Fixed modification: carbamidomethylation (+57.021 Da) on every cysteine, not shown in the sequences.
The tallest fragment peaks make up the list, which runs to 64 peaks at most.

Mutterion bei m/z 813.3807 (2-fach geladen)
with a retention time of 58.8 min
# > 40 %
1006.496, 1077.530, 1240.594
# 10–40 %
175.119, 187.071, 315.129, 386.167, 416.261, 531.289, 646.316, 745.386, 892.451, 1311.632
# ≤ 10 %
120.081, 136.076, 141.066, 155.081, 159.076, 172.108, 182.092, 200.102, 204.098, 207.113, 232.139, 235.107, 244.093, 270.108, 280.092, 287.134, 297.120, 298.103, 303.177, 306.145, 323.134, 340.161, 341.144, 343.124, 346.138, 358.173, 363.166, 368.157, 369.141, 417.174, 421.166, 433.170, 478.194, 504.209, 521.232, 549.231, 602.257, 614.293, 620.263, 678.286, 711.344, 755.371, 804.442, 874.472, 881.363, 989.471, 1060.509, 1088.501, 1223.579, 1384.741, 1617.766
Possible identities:
- ADQAYANFVDDLQR	99%
Elemental formula: C70H104N20O25
Theoretical neutral mass: 1624.7481 Da
Precursor mass error: -0.8 ppm
Intensity explained: 89%
Bonds covered: 12 of 13
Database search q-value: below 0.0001
Taxon: Sordaria macrospora
Measured neutral mass: 1624.747 Da
Assignments:
- immonium F, 120.081
- immonium Y, 136.076
- a2, 159.076
- int QA-CO, 172.108
- y1, 175.119
- b2, 187.071
- int QA, 200.102
- int AY-CO, 207.113
- int AY, 235.107
- int DQ, 244.093
- a3, 287.134
- b3-H2O, 297.120
- b3-NH3, 298.103
- y2, 303.177
- int AYA, 306.145
- b3, 315.129
- a4, 358.173
- int QAY, 363.166
- b4-H2O, 368.157
- b4-NH3, 369.141
- b4, 386.167
- y3, 416.261
- int DQAY, 478.194
- a5, 521.232
- y4, 531.289
- b5, 549.231
- b6-H2O, 602.257
- b6, 620.263
- y5, 646.316
- y12-H2O^2, 711.344
- y6, 745.386
- y7, 892.451
- y8-NH3, 989.471
- y8, 1006.496
- y9-NH3, 1060.509
- y9, 1077.530
- y10-NH3, 1223.579
- y10, 1240.594
- y11, 1311.632

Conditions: The sample derives from Sordaria macrospora. Digestion of the proteins employed trypsin.